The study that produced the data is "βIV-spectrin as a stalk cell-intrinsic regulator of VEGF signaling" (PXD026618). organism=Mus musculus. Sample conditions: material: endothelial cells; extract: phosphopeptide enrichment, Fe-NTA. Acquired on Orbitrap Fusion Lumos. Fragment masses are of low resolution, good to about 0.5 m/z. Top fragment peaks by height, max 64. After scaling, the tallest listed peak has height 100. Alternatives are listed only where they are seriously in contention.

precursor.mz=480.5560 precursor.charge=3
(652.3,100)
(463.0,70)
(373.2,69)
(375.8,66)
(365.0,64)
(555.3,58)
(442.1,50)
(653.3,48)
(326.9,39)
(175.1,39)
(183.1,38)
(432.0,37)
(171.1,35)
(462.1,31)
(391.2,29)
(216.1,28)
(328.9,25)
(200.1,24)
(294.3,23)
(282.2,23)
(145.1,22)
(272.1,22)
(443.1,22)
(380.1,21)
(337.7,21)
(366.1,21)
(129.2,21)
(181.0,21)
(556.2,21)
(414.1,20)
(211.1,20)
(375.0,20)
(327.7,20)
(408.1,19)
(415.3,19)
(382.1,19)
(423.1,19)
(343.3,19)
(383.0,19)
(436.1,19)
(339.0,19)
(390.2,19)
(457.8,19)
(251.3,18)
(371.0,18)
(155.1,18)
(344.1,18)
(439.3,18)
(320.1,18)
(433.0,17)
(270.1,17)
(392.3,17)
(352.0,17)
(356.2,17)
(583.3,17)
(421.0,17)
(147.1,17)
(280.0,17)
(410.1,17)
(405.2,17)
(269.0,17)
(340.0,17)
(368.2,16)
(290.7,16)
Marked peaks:
- b2, 145.1
- y1, 175.1
- b3, 216.1
- y3-NH3, 356.2
- y3, 373.2
- y6++, 375.8
- y5-H3PO4, 555.3
- y5-H3PO4 iso1, 556.2
- y6-H3PO4, 652.3
- y5, 653.3
Hits:
1. SGAQASSTPLS[Phospho]PTR	confident
Mods: phosphorylation on S11
Precursor mass error: +0.6 ppm
Share of listed intensity explained: 27%
Backbone bonds with an ion: 6 of 13
Species: Mus musculus
Order not shown by the fragments: S1-G2, Q4-T8, L10-S11, P12-T13